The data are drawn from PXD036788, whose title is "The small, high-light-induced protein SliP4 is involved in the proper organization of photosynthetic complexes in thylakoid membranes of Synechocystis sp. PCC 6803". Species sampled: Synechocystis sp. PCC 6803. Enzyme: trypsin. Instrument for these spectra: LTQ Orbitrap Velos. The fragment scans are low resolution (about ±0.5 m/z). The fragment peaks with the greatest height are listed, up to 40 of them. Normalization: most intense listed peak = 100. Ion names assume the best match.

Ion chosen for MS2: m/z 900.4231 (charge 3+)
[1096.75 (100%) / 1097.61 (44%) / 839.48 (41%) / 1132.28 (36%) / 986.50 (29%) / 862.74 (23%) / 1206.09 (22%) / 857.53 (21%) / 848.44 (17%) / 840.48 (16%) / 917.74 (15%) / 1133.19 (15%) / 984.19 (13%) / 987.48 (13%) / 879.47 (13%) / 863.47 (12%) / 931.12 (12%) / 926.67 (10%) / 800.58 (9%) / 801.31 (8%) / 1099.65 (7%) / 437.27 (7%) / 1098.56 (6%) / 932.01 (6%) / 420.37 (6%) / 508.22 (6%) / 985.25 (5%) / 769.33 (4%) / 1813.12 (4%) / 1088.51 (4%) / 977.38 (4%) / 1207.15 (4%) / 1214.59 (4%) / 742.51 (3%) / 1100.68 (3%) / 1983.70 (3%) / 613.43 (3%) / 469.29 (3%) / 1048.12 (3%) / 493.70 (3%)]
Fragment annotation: 420.37 y7++ | 437.27 b3 | 493.70 y8++ | 508.22 b4 | 613.43 y5 | 742.51 y6 | 800.58 b13++ | 839.48 y7 | 840.48 y7 M+1 | 848.44 b7 | 857.53 b14++ | 862.74 y14++ | 917.74 y15-H2O++ | 926.67 y15++ | 931.12 b15++ | 984.19 y16++ | 986.50 y8 | 987.48 y8 M+1 | 1048.12 y17++ | 1096.75 y18++ | 1099.65 y9 | 1100.68 y9 M+1 | 1132.28 y19++ | 1214.59 b20++
Likeliest peptide: AW[Dioxidation]M[Oxidation]APQDQPHENFIFPEEVLPR, highly likely
Modifications: dioxidation on W2 and oxidation on M3
Theoretical neutral mass: 2698.2486 Da
Error: -0.4 ppm
Matched intensity: 72%
Bonds covered: 12 of 21
From protein: Photosystem II D2 protein (psbD, P09192)
Protein's organism: Synechocystis sp.
Observed mass: 2698.247 Da